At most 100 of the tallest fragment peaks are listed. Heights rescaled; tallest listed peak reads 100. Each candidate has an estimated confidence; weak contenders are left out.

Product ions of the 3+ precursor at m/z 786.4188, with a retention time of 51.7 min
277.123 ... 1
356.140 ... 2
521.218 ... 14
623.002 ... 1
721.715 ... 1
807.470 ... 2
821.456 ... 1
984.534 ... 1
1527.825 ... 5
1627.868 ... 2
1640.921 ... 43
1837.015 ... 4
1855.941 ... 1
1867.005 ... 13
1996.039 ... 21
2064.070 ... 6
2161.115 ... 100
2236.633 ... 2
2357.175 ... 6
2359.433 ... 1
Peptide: PVPPLPEYGGKVRYGLIPEEF (toss-up, 60%)
Neutral mass: 2356.235 Da
Ions assigned: 277.123 y2-18; 356.140 PEE internal; 521.218 y4; 1627.868 y14; 1837.015 b17; 2064.070 y18; 2161.115 y19

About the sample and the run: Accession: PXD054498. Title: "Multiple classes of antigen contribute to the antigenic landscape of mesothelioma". The sample was sourced from Homo sapiens. Sample details: material: pleural effusion cells; clinical group: epithelioid malignant pleural mesothelioma; extract: HLA class I peptides (W6/32 immunoprecipitation). The peptides were measured without protease digestion. Which instrument? Bruker Daltonics timsTOF series.